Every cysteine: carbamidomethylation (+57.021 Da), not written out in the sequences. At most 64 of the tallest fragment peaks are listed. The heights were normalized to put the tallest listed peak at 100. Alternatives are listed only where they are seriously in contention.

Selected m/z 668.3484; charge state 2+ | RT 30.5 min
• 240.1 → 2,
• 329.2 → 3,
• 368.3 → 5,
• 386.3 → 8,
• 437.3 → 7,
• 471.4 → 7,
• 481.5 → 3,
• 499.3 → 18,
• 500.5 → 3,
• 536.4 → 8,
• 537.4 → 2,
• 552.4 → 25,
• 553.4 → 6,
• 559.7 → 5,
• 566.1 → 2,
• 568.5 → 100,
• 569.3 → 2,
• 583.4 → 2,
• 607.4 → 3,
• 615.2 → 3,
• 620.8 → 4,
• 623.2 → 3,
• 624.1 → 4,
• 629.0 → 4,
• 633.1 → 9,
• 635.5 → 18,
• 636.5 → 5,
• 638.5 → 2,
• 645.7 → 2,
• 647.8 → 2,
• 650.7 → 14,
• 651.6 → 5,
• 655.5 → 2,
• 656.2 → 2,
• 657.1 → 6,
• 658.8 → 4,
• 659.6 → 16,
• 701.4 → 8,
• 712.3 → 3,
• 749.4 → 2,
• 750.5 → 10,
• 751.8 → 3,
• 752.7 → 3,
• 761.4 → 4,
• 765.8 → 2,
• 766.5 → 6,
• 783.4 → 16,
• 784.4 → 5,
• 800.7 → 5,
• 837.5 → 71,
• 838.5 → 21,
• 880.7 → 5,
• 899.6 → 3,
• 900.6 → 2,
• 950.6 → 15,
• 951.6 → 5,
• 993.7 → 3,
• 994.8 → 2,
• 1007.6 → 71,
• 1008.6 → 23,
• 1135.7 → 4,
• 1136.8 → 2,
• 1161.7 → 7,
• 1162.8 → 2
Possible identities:
#1 AEKGISDVVFDR (confident, 99%)
Modifications: none
Molecular formula: C58H94N16O20
Calculated mass: 1334.6830 Da
Error: -0.6 ppm
Matched intensity: 77%
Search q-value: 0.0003
Neutral mass: 1334.682 Da
What each peak is: 329.2 b3; 368.3 b4-H2O; 386.3 b4; 437.3 y3; 471.4 a5; 481.5 b5-H2O; 499.3 b5; 536.4 y4; 537.4 y4 iso1; 568.5 y10++; 633.1 y11++; 635.5 y5; 636.5 y5 iso1; 659.6 p-H2O++; 701.4 b7; 750.5 y6; 783.4 b8-NH3; 784.4 b8-NH3 iso1; 837.5 y7; 838.5 y7 iso1; 899.6 b9; 900.6 b9 iso1; 950.6 y8; 951.6 y8 iso1; 1007.6 y9; 1008.6 y9 iso1; 1135.7 y10; 1136.8 y10 iso1; 1161.7 b11; 1162.8 b11 iso1

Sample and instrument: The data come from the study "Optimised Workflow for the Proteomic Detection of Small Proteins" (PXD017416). Biological source: Bacillus subtilis subsp. subtilis str. 168. Recorded for this sample: strain: 168 trp+; material: cells (intracellular proteins); extract: Arg-C digest; method: LTQ Orbitrap Elite, CID. Precursors were fragmented using CID. Expect fragment mass errors of up to 0.5 m/z.